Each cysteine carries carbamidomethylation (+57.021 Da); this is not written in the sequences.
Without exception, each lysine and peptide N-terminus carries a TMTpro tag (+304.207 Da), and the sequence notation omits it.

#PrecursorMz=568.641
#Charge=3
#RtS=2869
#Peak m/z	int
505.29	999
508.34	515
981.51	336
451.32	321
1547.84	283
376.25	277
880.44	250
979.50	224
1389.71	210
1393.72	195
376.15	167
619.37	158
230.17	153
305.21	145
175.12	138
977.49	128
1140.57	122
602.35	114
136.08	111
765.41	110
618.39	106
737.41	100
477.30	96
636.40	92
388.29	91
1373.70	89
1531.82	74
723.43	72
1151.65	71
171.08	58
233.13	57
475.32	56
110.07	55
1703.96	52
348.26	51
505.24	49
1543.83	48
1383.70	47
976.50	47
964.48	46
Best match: AEPYDTSQGK
Match probability: 99%
Modifications: only the fixed ones
Molecular formula: C62[13C]14H120N14[15N]4O25
Calculated mass: 1702.9023 Da
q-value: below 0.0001
From protein: Serine/threonine-protein kinase tousled-like 2 (Tlk2, O55047)
Protein positions: 67-76
Measured neutral mass: 1702.901 Da
Residues the ladder does not order: none
Identified fragments: 136.08 [Imm-Y], 305.21 [cleaved tag], 348.26 [a1], 376.15 [internal PYD], 376.25 [b1], 451.32 [y1], 477.30 [a2], 505.29 [b2], 508.34 [y2], 602.35 [b3], 618.39 [y3-H2O], 619.37 [y3-NH3], 636.40 [y3], 723.43 [y4], 737.41 [a4], 765.41 [b4], 880.44 [b5]

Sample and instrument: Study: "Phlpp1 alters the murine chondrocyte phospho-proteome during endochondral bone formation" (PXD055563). Source species: Mus musculus. The sample: material: chondrocytes; extract: total protein (unenriched); fraction: 09. The proteins underwent trypsin digestion. MS instrument: Orbitrap Fusion Lumos.